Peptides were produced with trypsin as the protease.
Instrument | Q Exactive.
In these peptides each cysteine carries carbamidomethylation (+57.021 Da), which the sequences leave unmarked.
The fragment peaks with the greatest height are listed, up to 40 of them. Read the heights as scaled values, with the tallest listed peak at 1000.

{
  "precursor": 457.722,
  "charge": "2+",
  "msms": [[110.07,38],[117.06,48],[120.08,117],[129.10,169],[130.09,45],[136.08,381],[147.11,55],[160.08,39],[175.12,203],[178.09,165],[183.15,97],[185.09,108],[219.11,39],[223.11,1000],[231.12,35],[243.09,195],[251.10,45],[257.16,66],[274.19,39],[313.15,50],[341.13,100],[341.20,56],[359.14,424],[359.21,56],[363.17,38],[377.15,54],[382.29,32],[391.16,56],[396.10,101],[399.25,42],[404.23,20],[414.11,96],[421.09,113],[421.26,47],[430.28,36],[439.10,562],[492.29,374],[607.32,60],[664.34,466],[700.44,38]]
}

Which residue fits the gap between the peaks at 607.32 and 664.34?
Peak-to-peak difference 57.02; matches glycine (G), residue mass 57.02.

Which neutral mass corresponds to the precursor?
913.429 Da [(m/z − 1.00728) × 2].

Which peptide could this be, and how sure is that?
SYGDAFVR
Assignment confidence: 0.99

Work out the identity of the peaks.
ion	m/z
y1	175.12
y2	274.19
y3	421.26
y4	492.29
y5	607.32
y6	664.34
b2	251.10
y2-NH3	257.16
y3-NH3	404.23
a2	223.11
AF internal	219.11
GDAF internal	391.16
Imm-F	120.08
Imm-Y	136.08

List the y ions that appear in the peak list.
y1, y2, y3, y4, y5 and y6.